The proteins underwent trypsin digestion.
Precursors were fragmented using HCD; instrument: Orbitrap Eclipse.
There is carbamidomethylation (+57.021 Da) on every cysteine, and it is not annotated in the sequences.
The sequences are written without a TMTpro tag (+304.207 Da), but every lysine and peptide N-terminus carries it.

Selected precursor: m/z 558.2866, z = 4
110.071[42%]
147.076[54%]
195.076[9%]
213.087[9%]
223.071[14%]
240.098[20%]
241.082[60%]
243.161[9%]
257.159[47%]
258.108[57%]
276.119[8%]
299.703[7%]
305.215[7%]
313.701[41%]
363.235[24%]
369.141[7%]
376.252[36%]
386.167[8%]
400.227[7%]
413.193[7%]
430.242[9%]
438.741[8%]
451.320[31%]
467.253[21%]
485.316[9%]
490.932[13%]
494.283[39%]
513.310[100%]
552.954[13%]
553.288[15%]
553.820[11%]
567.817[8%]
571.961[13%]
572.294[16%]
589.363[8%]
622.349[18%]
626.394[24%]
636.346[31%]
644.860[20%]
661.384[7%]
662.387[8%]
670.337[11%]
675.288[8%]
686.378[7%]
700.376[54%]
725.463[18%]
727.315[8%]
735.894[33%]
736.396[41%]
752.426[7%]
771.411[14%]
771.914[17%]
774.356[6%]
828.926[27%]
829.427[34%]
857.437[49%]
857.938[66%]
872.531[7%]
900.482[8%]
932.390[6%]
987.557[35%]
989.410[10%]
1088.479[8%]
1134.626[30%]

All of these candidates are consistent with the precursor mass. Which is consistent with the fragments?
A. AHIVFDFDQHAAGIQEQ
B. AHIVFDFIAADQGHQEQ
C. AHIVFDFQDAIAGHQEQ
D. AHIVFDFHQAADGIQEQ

D

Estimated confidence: high
Annotation:
110.071: immonium H
147.076: y1
257.159: b2^2
258.108: y2-H2O
276.119: y2
305.215: whole tag
313.701: b3^2
363.235: b4^2
376.252: b1
386.167: y3-H2O
413.193: int. FHQ
467.253: b9^3
485.316: a2
490.932: b10^3
494.283: b6^2
513.310: b2
552.954: b12^3
553.288: b12^3 13C
567.817: b7^2
571.961: b13^3
572.294: b13^3 13C
626.394: b3
636.346: b8^2
700.376: b9^2
725.463: b4
735.894: b10^2
736.396: b10^2 13C
771.411: b11^2
771.914: b11^2 13C
828.926: b12^2
829.427: b12^2 13C
857.437: b13^2
857.938: b13^2 13C
872.531: b5
987.557: b6
1134.626: b7